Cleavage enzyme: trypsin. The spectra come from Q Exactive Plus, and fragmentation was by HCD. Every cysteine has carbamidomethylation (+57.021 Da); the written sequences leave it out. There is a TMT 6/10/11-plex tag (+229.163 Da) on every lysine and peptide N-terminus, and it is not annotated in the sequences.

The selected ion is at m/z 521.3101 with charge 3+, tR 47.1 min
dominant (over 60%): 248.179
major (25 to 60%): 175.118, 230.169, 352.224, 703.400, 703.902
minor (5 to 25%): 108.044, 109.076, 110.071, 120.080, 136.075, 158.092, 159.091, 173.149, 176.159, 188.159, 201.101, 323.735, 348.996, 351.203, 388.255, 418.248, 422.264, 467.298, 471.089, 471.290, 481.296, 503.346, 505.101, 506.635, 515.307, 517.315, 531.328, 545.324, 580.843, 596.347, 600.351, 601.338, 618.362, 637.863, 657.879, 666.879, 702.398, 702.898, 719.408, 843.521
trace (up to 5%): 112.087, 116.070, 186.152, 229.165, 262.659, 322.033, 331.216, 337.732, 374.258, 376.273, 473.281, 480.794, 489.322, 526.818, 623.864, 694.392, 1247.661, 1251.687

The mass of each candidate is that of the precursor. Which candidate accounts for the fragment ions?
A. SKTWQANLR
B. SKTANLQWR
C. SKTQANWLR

Option: A; peptide: SKTWQANLR.

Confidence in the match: 99%
Peak labels: 230.169 is intact tag; 175.118 is y1; 545.324 is b5(2+); 637.863 is b7(2+); 158.092 is y1-17; 580.843 is b6(2+); 481.296 is b4(2+); 388.255 is b3(2+); 159.091 is imm W; 601.338 is y5; 515.307 is prec-18(3+); 473.281 is y4; 337.732 is b2(2+); 112.087 is imm R-17